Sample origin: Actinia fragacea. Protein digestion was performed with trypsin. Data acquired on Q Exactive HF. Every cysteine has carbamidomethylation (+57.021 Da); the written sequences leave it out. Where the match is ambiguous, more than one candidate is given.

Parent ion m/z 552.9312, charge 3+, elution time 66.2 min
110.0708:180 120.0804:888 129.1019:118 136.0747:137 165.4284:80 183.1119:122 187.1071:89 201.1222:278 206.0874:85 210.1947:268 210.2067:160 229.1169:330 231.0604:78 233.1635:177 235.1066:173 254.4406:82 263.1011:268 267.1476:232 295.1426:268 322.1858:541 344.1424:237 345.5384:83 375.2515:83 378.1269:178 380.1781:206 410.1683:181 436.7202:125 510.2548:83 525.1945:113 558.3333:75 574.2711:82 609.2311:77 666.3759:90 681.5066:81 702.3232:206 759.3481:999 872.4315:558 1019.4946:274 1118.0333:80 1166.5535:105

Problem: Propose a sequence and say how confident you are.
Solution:
* LDDFFFIGGAHDFR, 0.99

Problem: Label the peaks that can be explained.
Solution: 110.0708 -> imm(H), 120.0804 -> imm(F), 201.1222 -> a(2), 229.1169 -> b(2), 231.0604 -> DD internal, 235.1066 -> DF-CO internal, 263.1011 -> DF internal, 267.1476 -> FF-CO internal, 295.1426 -> FF internal, 322.1858 -> y(2), 344.1424 -> b(3), 378.1269 -> DDF internal, 380.1781 -> y(7)++, 410.1683 -> DFF internal, 436.7202 -> y(8)++, 510.2548 -> y(9)++, 525.1945 -> DDFF internal, 574.2711 -> y(4), 702.3232 -> y(6), 759.3481 -> y(7), 872.4315 -> y(8), 1019.4946 -> y(9), 1166.5535 -> y(10)

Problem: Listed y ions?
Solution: y2, y4, y6, y7, y8, y9 and y10.

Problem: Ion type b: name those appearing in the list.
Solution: b2 and b3.